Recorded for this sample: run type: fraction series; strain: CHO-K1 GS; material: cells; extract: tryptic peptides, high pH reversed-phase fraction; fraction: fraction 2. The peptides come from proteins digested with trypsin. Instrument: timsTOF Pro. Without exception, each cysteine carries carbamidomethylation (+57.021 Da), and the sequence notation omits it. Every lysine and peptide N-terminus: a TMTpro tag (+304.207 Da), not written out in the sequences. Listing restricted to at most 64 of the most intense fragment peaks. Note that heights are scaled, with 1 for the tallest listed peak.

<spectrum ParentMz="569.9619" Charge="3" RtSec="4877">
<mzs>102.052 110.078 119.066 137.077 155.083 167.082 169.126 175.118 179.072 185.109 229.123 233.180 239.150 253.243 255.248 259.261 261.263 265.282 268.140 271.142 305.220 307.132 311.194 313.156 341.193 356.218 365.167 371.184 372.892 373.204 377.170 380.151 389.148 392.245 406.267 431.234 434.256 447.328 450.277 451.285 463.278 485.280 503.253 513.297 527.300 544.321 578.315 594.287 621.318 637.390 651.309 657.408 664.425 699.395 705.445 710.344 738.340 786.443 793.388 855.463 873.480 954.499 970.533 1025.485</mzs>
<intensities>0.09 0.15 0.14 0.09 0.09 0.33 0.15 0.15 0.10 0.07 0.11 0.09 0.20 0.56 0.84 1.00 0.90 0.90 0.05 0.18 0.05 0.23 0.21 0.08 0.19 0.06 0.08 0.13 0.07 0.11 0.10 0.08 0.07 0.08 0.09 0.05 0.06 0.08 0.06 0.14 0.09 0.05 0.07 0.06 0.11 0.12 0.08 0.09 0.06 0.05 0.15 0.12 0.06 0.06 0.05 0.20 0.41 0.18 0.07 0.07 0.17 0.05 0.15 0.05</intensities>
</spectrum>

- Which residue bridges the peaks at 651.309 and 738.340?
  Gap of 87.031 observed, consistent with residue mass 87.032 for serine (S).

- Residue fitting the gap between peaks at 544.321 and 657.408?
  The spacing comes out at 113.087. That corresponds to leucine or isoleucine (L/I), residue mass 113.084.

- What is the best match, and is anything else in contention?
  ECGSPSELLQQR
Match confidence: very high

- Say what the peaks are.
  738.340 = b4, 710.344 = a4, 786.443 = y6, 873.480 = y7, 175.118 = y1, 651.309 = b3, 970.533 = y8, 657.408 = y5, 544.321 = y4, 527.300 = y4-NH3, 406.267 = a1, 594.287 = b2, 855.463 = y7-H2O, 434.256 = b1, 431.234 = y3

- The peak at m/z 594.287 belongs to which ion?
  m/z 594.287: b2, the first 2 residues (EC), charge 1+.

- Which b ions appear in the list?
  b1, b2, b3 and b4.

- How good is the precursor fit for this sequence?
  Calculation gives m/z 569.9600, hence an error of +3.3 ppm.